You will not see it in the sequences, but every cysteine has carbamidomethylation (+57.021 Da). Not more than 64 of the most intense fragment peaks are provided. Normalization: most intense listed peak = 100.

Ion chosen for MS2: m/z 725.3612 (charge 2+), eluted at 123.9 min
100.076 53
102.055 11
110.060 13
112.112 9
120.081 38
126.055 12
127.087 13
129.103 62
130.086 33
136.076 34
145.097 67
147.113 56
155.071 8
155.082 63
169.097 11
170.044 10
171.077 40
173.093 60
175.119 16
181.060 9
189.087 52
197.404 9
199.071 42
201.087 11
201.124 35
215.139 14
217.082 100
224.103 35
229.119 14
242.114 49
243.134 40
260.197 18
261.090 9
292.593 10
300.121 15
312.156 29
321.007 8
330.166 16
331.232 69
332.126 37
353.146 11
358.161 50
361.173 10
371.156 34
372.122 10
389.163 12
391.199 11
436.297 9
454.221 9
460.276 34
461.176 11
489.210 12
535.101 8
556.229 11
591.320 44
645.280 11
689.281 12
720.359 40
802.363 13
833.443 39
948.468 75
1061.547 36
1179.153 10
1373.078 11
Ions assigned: 147.113 -> y1 +K, 260.197 -> y2 +L, 331.232 -> y3 +A, 460.276 -> y4 +E, 591.320 -> y5 +M, 720.359 -> y6 +E, 833.443 -> y7 +L, 948.468 -> y8 +D, 1061.547 -> y9 +L, 173.093 -> b2 +AT, 389.163 -> b4 +SE, 129.103 -> y1-H2O, 130.086 -> y1-NH3, 155.082 -> b2-H2O, 242.114 -> b3-H2O, 371.156 -> b4-H2O, 145.097 -> a2, 361.173 -> a4, 171.077 -> internal-TS-H2O, 189.087 -> internal-TS, 199.071 -> internal-SE-H2O, 201.087 -> internal-EA, 201.124 -> internal-LD-CO, 215.139 -> internal-EL-CO, 217.082 -> internal-SE, 229.119 -> internal-LD, 243.134 -> internal-EL, 261.090 -> internal-EM, 312.156 -> internal-SEL-H2O, 330.166 -> internal-SEL, 332.126 -> internal-MEA, 358.161 -> internal-ELD, 102.055 -> E immonium
Top candidate: ATSELDLEMEALK, probability 0.99
Modifications: none
Elemental formula: C61H104N14O24S
Precursor error: +0.7 ppm
Protein: Platelet-derived growth factor receptor alpha (PDGFRA, P16234)
Protein's organism: Homo sapiens

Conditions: The material is from Homo sapiens. Conditions of this sample: strain: normal human dermal fibroblasts; material: cells; treatment: interleukin-1beta + dexamethasone; extract: cytoplasmic proteins; method: shotgun proteomics, Q Exactive. Protease for the digest: trypsin. MS/MS fragmentation: HCD.